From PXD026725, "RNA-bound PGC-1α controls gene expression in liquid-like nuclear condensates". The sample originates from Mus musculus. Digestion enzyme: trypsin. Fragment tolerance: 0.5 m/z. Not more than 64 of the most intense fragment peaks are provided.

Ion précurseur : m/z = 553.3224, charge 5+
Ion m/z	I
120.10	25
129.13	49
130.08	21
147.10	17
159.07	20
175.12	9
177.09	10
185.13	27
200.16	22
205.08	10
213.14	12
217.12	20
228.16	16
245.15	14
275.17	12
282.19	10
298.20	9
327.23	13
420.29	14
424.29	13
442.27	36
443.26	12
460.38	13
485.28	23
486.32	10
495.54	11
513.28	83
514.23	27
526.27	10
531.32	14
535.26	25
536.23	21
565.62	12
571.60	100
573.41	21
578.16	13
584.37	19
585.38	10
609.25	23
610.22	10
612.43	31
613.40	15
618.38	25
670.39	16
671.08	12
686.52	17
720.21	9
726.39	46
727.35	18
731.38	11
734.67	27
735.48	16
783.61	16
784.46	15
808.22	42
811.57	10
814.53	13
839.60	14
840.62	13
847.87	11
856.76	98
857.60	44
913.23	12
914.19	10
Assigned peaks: y1 = 147.10, y2 = 275.17, y13++ = 808.22, y14++ = 856.76, y14+++ = 571.60, y15++ = 913.23, b4 = 442.27, b5 = 513.28, b6 = 612.43, b7 = 726.39, b8 = 839.60, b8++ = 420.29, b4-H2O = 424.29, a2 = 228.16, a1 or y1-H2O = 129.13, y12++ or b20+++ = 734.67, imm F = 120.10, imm W = 159.07, b4 M+1 = 443.26, b5 M+1 = 514.23, b6 M+1 = 613.40, b7 M+1 = 727.35
Ranking:
#1 RVGEAVNLVIPFQGKPRPELTWKK - confident
PTMs: none
Molecular formula: C128H208N36O32
Calculated monoisotopic mass: 2761.5755 Da
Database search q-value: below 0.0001
Source protein: Myosin-binding protein C, slow-type (Mybpc1, A0A571BEN1)
Location: 821-844
Organism: Mus musculus
Stretches of unproven order: R1-E4, F12-W22